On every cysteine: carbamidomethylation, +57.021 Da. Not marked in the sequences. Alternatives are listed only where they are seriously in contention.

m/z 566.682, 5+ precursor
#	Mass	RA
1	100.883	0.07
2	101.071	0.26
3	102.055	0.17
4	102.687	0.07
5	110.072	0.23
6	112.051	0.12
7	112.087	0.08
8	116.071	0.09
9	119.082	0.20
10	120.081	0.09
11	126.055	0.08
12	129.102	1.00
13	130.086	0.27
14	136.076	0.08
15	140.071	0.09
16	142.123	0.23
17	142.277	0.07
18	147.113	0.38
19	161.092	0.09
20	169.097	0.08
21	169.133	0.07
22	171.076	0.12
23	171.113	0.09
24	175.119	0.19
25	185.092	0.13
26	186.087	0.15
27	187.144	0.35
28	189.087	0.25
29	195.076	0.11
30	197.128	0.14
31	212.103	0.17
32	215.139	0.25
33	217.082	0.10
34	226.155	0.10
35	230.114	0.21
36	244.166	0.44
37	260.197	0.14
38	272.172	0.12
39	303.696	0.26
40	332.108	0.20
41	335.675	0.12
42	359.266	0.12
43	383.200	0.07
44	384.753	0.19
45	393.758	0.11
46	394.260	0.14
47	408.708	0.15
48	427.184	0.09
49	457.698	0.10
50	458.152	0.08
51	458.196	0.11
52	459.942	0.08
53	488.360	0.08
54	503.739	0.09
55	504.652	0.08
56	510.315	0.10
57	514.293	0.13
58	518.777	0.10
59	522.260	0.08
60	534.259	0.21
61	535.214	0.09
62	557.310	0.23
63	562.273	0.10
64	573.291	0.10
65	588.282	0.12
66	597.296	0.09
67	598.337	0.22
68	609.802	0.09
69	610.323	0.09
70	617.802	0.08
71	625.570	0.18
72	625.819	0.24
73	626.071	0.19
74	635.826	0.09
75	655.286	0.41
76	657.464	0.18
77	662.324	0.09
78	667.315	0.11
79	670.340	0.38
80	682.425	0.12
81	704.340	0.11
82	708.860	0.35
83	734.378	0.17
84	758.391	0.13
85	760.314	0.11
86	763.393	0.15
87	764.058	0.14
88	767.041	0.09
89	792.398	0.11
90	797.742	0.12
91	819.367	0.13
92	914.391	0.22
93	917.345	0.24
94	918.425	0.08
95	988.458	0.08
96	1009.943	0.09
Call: unidentified

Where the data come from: Organism: Homo sapiens. Experimental condition: material: cultured cells (cell line). MS used: Q Exactive HF.